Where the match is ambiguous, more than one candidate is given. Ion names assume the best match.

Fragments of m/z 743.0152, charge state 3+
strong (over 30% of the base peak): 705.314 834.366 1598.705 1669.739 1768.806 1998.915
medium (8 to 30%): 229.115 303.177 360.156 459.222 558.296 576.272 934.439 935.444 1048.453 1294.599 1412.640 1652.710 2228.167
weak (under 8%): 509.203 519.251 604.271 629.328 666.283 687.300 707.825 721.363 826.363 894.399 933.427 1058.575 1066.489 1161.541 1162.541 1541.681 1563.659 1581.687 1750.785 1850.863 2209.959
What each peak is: 303.177 (y2); 519.251 (y4); 576.272 (y5); 705.314 (y6); 834.366 (y7); 933.427 (y8); 1048.453 (y9); 1161.541 (y10); 1412.640 (y12); 1541.681 (y13); 1598.705 (y14); 1669.739 (y15); 1768.806 (y16); 934.439 (y17++); 1998.915 (y18); 229.115 (b2); 360.156 (b3); 459.222 (b4); 558.296 (b5); 629.328 (b6); 1066.489 (b10); 1294.599 (b12); 687.300 (y6-H2O); 1581.687 (y14-NH3); 1652.710 (y15-NH3); 826.363 (y15-H2O++); 1750.785 (y16-H2O); 1850.863 (y17-NH3); 1162.541 (b11-NH3)
Suggested sequence: DLMVVAGEHNIDVEEGSEQR (confidence 99%)
Modifications: none
Elemental formula: C91H147N27O36S
Theoretical neutral mass: 2226.0223 Da
Precursor mass error: +0.7 ppm
Share of listed intensity explained: 86%
Cleavages seen: 15 of 19
Order not shown by the fragments: D1-L2, H9-N10, S17-E18, Q19-R20

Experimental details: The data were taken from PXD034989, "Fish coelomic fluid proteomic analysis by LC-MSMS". enzyme=trypsin. The peptides were measured on timsTOF Pro.